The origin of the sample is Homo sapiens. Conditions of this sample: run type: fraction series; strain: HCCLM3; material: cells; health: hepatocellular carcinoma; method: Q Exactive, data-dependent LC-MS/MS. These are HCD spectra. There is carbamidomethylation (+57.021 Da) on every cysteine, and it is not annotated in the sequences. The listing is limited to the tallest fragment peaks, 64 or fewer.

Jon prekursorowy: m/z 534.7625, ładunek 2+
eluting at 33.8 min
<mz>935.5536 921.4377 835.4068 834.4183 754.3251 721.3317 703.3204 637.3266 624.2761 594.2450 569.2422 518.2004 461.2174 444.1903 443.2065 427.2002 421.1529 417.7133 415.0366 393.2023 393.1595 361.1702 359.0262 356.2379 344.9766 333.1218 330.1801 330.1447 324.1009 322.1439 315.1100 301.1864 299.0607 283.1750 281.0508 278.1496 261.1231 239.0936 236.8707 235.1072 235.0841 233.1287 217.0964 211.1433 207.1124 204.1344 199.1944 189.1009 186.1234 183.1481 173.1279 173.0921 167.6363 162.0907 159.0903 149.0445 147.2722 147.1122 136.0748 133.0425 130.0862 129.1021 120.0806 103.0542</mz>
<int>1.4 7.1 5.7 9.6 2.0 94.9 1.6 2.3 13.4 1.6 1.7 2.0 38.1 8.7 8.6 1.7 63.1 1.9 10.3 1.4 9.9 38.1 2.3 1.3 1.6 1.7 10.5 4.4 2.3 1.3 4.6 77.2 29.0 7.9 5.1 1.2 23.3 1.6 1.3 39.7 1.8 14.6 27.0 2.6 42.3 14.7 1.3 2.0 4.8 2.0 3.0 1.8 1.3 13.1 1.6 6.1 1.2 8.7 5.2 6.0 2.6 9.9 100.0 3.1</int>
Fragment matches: 147.11: y1 +K; 204.13: y2 +G; 301.19: y3 +P; 461.22: y4 +C; 624.28: y5 +Y; 721.33: y6 +P; 361.17: y6++; 834.42: y7 +L; 417.71: y7++; 921.44: y8 +S; 235.11: b2 +FS; 129.10: y1-H2O; 130.09: y1-NH3; 186.12: y2-H2O; 283.18: y3-H2O; 443.21: y4-H2O; 444.19: y4-NH3; 217.10: b2-H2O; 330.18: b3-H2O; 207.11: a2; 183.15: int(LP-CO); 211.14: int(LP); 233.13: int(PY-CO); 261.12: int(PY); 315.11: int(CPG); 324.10: int(YC); 421.15: int(PYC); 120.08: Imm-F; 133.04: Imm-C(cam); 136.07: Imm-Y
ID: FSLPYCPGK
Probability: 0.99
Could also be: none
Modified residues: only the fixed ones
Elemental formula: C50H73N11O13S
Matched intensity: 84%
Measured neutral mass: 1067.510 Da
Order taken from the database: none